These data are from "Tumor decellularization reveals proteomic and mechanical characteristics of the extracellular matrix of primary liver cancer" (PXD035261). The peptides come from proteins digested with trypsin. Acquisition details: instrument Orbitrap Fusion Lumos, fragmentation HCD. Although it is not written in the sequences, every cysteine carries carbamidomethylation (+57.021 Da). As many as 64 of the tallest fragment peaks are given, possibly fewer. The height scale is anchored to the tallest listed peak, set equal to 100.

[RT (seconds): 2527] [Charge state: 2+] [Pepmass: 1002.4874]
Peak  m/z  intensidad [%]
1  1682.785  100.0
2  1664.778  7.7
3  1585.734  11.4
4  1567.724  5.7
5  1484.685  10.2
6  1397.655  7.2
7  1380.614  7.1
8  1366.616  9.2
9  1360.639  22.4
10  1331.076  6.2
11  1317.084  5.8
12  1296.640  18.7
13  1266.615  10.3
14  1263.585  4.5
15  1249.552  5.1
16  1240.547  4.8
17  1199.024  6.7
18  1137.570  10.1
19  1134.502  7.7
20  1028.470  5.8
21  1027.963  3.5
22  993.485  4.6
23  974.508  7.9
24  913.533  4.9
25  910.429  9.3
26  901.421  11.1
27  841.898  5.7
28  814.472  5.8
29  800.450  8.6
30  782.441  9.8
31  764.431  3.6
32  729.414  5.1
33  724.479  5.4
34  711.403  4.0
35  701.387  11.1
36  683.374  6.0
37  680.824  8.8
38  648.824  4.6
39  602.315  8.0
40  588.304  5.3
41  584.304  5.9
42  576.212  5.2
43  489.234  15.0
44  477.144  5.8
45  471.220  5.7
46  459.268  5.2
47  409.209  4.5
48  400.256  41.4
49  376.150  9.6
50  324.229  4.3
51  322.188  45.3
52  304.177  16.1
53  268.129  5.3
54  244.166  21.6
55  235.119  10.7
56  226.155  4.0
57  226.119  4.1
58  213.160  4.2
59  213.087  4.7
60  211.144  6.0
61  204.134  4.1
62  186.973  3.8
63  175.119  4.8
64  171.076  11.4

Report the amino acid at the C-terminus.
R (arginine).

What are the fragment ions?
175.12 (y1), 459.27 (y4), 588.30 (y5), 701.39 (y6), 814.47 (y7), 974.51 (y8), 1137.57 (y9), 1266.62 (y10), 1397.66 (y11), 1484.69 (y12), 1585.73 (y13), 1682.79 (y14), 841.90 (y14^2), 910.43 (y15^2), 322.19 (b3), 1567.72 (y13-18), 1664.78 (y14-18), 901.42 (y15-18^2), 304.18 (b3-18), 993.49 (precursor-18^2), 235.12 (HP internal)

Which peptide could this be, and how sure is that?
ALHPTSMEYCIIEVNAR (99%)

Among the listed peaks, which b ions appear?
b3.